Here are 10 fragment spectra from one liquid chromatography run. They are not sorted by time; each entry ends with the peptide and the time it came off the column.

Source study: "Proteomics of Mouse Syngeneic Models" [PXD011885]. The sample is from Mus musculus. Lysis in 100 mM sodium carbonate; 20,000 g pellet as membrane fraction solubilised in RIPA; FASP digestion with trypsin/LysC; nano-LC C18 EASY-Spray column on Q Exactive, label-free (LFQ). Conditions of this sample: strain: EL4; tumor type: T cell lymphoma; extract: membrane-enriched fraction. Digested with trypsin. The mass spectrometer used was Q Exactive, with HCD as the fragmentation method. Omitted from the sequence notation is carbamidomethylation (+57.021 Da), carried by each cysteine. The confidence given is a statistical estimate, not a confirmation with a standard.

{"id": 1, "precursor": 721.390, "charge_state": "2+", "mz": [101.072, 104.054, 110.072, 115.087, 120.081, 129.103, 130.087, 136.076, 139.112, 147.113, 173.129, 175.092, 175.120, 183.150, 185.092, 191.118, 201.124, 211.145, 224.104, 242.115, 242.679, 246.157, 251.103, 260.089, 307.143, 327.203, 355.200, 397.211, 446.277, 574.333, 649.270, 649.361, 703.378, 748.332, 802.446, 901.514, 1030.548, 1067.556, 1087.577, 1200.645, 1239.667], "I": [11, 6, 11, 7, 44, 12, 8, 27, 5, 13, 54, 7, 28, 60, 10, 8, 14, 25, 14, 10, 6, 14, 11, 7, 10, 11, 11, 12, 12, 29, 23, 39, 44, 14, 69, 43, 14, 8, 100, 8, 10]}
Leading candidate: GSPLGEVVEQGLTR
Confidence: secure
Ion assignments: 101.072 imm(Q), 175.120 y1, 183.150 PL-CO internal, 185.092 SP internal, 211.145 PL internal, 224.104 b3-H2O, 242.115 b3, 327.203 a4, 355.200 b4, 397.211 PLGE internal, 446.277 y4, 574.333 y5, 649.361 y12²⁺, 703.378 y6, 802.446 y7, 901.514 y8, 1030.548 y9, 1087.577 y10
Retention time: 92.3 min

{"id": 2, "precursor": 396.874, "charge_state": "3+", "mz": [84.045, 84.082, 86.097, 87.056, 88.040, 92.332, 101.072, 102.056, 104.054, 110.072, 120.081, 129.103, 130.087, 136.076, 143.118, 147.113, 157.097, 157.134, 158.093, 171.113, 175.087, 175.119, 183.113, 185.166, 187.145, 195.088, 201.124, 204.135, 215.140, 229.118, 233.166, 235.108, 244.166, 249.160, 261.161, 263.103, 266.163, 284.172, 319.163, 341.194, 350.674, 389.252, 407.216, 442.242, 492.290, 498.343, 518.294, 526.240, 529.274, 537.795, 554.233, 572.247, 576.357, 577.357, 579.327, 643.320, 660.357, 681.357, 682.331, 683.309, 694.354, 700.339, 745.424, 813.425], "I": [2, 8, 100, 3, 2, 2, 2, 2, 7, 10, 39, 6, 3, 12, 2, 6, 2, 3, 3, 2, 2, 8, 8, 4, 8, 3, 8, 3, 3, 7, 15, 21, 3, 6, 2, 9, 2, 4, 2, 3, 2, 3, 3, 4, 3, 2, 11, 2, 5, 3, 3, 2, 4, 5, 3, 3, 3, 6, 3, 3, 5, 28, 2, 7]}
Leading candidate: LDFIGNSTGHK
Confidence: secure
Ion assignments: 84.082 imm(K-NH3), 86.097 imm(L/I), 87.056 imm(N), 88.040 imm(D), 110.072 imm(H), 120.081 imm(F), 129.103 y1-H2O, 130.087 y1-NH3, 143.118 IG-CO internal, 147.113 y1, 171.113 IG internal, 195.088 GH internal, 201.124 a2, 229.118 b2, 233.166 FI-CO internal, 235.108 DF-CO internal, 261.161 FI internal, 263.103 DF internal, 266.163 y2-H2O, 284.172 y2, 341.194 y3, 350.674 y7²⁺, 407.216 y8²⁺, 442.242 y4, 529.274 y5, 643.320 y6, 682.331 y7-H2O, 683.309 y7-NH3, 700.339 y7, 813.425 y8
Retention time: 52.7 min

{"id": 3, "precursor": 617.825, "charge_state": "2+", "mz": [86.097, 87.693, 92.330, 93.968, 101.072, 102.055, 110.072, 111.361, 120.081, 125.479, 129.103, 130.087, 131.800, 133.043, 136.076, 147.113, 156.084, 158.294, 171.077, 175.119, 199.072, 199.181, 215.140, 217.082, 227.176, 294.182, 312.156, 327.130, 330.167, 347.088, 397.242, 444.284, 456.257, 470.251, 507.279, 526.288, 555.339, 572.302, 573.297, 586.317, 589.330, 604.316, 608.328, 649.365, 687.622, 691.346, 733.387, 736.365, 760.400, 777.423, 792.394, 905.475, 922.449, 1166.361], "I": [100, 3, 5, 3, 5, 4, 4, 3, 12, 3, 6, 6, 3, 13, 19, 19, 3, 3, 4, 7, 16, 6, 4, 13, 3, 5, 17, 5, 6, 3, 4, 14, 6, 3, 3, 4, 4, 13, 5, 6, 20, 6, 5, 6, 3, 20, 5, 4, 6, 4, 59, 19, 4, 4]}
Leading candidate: ESIITSCPTVK
Confidence: secure
Ion assignments: 86.097 imm(L/I), 102.055 a1, 129.103 y1-H2O, 130.087 y1-NH3, 133.043 imm(C(cam)), 147.113 y1, 199.072 b2-H2O, 199.181 II-CO internal, 215.140 IT internal, 217.082 b2, 227.176 II internal, 312.156 b3-H2O, 330.167 b3, 444.284 y4, 526.288 b5-H2O, 604.316 y5, 691.346 y6, 792.394 y7, 905.475 y8
Retention time: 59.4 min

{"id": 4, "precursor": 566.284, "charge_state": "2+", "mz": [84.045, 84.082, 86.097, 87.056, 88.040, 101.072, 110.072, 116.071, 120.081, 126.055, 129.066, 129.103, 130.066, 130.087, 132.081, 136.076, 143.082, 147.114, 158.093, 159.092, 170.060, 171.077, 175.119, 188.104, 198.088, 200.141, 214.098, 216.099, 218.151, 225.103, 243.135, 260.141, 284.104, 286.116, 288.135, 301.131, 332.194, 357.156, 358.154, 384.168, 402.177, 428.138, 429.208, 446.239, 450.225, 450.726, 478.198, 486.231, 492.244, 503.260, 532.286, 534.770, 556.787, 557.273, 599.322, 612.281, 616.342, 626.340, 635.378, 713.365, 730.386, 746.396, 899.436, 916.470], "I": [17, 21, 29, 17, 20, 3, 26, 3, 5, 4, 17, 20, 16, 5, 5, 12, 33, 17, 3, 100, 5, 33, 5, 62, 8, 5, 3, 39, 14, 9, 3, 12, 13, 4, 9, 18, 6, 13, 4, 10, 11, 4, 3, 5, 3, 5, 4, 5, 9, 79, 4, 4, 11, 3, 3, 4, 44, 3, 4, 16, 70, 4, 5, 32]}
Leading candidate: NTWNLGNNAK
Confidence: secure
Ion assignments: 84.082 imm(K-NH3), 86.097 imm(L/I), 87.056 a1, 129.103 y1-H2O, 130.087 y1-NH3, 147.114 y1, 159.092 imm(W), 188.104 a2, 198.088 b2-H2O, 200.141 y2-H2O, 216.099 b2, 218.151 y2, 260.141 TW-CO internal, 286.116 GNN internal, 288.135 TW internal, 301.131 WN internal, 332.194 y3, 357.156 GNNA internal, 384.168 b3-H2O, 402.177 b3, 429.208 y4-NH3, 446.239 y4, 450.225 y8-NH3²⁺, 486.231 y5-NH3, 503.260 y5, 557.273 precursor-H2O²⁺, 599.322 y6-NH3, 612.281 b5-NH3, 616.342 y6, 713.365 y7-NH3, 730.386 y7, 899.436 y8-NH3, 916.470 y8
Retention time: 51.3 min

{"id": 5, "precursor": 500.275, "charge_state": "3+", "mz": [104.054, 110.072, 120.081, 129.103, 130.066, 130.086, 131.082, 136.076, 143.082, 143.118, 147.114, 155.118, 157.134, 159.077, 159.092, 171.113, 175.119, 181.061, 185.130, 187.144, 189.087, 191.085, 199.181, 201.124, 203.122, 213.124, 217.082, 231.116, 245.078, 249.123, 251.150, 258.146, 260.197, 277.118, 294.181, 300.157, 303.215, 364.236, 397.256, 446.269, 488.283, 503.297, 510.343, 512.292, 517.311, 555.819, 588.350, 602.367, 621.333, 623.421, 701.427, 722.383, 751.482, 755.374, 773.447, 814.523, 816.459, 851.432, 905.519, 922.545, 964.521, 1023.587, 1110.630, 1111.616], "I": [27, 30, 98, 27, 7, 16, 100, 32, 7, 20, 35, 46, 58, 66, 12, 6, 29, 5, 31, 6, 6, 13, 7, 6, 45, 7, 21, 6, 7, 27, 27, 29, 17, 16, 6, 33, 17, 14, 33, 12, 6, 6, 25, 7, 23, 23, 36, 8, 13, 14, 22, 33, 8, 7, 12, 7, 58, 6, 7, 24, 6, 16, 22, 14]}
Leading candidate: SAVMSTGNQLLHLK
Confidence: secure
Ion assignments: 104.054 imm(M), 110.072 imm(H), 129.103 y1-H2O, 130.086 y1-NH3, 131.082 a2, 147.114 y1, 159.077 b2, 258.146 b3, 260.197 y2, 364.236 LLH internal, 397.256 y3, 503.297 y9-H2O²⁺, 510.343 y4, 512.292 y9²⁺, 555.819 y10²⁺, 621.333 y11²⁺, 623.421 y5, 751.482 y6, 905.519 y8-NH3, 922.545 y8, 1023.587 y9, 1110.630 y10
Retention time: 75.1 min

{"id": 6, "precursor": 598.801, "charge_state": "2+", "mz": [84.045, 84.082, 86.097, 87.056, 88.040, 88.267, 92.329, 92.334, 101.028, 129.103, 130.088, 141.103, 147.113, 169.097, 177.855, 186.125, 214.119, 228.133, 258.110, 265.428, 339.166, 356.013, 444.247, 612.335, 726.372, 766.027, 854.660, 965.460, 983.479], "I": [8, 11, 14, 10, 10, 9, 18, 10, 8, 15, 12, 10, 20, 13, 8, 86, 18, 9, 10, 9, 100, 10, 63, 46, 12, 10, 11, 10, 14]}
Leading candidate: NVQENPAPAEK
Confidence: secure
Ion assignments: 84.045 imm(E-H2O), 84.082 imm(K-NH3), 87.056 a1, 129.103 y1-H2O, 130.088 y1-NH3, 141.103 PA-CO internal, 147.113 y1, 169.097 PA internal, 186.125 a2, 214.119 b2, 228.133 VQ internal, 258.110 QE internal, 444.247 y4, 612.335 y6, 726.372 y7, 965.460 y9-H2O, 983.479 y9
Retention time: 30.1 min

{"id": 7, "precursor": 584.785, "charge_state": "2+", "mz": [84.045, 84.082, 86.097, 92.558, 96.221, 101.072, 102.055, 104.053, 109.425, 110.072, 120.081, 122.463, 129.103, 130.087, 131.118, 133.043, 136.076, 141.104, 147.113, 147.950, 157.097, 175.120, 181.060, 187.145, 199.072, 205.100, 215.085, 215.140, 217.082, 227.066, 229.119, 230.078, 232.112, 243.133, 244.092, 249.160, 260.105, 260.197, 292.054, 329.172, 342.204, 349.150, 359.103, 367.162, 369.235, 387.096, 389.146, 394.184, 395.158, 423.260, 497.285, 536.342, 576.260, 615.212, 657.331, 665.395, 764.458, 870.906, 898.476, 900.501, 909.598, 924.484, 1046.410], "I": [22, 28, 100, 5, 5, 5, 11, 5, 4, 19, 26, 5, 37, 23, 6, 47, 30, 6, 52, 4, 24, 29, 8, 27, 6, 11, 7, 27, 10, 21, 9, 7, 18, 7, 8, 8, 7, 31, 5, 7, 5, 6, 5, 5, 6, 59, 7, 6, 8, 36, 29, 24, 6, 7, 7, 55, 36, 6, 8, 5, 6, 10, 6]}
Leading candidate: EDCVEIYIK
Confidence: secure
Ion assignments: 84.045 imm(E-H2O), 84.082 imm(K-NH3), 86.097 imm(L/I), 102.055 a1, 129.103 y1-H2O, 130.087 y1-NH3, 133.043 imm(C(cam)), 136.076 imm(Y), 147.113 y1, 215.140 EI-CO internal, 217.082 a2, 227.066 b2-H2O, 229.119 VE internal, 232.112 CV-CO internal, 243.133 EI internal, 260.105 CV internal, 260.197 y2, 342.204 VEI internal, 387.096 b3-H2O, 389.146 CVE internal, 423.260 y3, 536.342 y4, 576.260 precursor-NH3²⁺, 615.212 b5-H2O, 665.395 y5, 764.458 y6, 924.484 y7
Retention time: 73.9 min

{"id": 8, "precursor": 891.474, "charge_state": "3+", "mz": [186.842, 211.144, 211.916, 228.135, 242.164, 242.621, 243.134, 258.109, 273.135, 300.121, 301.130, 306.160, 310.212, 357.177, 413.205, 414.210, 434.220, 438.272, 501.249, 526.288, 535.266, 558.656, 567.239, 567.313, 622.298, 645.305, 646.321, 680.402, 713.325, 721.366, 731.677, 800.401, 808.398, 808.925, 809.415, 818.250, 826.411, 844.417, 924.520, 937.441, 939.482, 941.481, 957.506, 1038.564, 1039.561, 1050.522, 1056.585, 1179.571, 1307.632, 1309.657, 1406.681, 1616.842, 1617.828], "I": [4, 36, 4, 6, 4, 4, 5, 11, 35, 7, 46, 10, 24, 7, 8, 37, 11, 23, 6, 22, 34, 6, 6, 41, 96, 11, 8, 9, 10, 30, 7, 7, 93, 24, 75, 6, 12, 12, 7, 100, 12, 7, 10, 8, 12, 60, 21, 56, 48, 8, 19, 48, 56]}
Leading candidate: NWISETILVPLVQEIESVSTQMR
Confidence: secure
Ion assignments: 211.144 PL internal, 228.135 VQ internal, 243.134 EI internal, 258.109 QE internal, 273.135 a2, 301.130 b2, 306.160 y2, 310.212 LVP internal, 357.177 VQE internal, 414.210 b3, 434.220 y3, 438.272 PLVQ internal, 501.249 b4, 535.266 y4, 567.313 PLVQE internal, 622.298 y5, 645.305 y11-H2O²⁺, 680.402 PLVQEI internal, 713.325 b6-H2O, 721.366 y6, 800.401 y14-NH3²⁺, 808.398 y7, 808.925 y14²⁺, 826.411 b7-H2O, 844.417 b7, 937.441 y8, 939.482 b8-H2O, 957.506 b8, 1038.564 b9-H2O, 1039.561 b9-NH3, 1050.522 y9, 1056.585 b9, 1179.571 y10, 1307.632 y11, 1406.681 y12, 1616.842 y14
Retention time: 176.9 min

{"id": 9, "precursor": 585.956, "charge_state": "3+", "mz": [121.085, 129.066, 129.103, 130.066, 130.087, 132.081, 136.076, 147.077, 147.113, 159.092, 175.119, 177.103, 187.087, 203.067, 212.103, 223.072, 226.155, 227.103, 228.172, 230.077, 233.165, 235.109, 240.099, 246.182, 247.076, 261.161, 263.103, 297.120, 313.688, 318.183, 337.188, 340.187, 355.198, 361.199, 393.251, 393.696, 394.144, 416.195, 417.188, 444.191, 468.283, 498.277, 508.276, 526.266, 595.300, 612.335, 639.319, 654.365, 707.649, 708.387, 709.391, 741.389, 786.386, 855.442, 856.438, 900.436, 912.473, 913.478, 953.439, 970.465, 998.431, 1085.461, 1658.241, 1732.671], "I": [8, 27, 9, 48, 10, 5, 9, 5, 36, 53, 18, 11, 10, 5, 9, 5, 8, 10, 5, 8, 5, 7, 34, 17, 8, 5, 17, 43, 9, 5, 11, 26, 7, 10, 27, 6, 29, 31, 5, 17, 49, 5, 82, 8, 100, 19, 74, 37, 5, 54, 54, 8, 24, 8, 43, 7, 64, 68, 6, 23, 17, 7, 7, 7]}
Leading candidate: KPELWSDNFMDFVK
Confidence: secure
Ion assignments: 129.103 y1-H2O, 130.087 y1-NH3, 147.113 y1, 159.092 imm(W), 226.155 b2, 228.172 y2-H2O, 246.182 y2, 337.188 b3-H2O, 340.187 PEL internal, 355.198 b3, 393.251 y3, 393.696 y6²⁺, 394.144 FMD internal, 468.283 b4, 508.276 y4, 526.266 PELW internal, 639.319 y5, 654.365 b5, 741.389 b6, 786.386 y6, 900.436 y7, 953.439 b8-NH3, 970.465 b8, 998.431 y8-NH3, 1085.461 y9-NH3
Retention time: 112.7 min

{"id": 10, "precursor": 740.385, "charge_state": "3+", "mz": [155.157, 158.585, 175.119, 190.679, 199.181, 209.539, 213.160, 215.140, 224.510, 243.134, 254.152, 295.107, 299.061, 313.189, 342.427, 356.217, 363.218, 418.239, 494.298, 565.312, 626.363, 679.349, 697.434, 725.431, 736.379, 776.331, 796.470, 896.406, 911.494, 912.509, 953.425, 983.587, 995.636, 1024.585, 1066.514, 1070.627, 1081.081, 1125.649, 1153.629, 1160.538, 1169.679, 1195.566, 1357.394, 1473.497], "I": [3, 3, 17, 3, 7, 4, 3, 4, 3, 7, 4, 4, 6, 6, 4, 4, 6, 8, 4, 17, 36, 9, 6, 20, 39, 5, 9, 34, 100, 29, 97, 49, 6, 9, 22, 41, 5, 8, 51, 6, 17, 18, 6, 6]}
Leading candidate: RENLLVADIELGCGNFGSVR
Confidence: secure
Ion assignments: 175.119 y1, 213.160 LV internal, 215.140 IE-CO internal, 243.134 IE internal, 356.217 IEL internal, 363.218 b6²⁺, 418.239 y4, 565.312 y5, 626.363 b5, 679.349 y6, 697.434 a6, 725.431 b6, 736.379 y7, 796.470 b7, 896.406 y8, 911.494 b8, 953.425 y9, 1024.585 b9, 1066.514 y10, 1153.629 b10, 1195.566 y11
Retention time: 106.6 min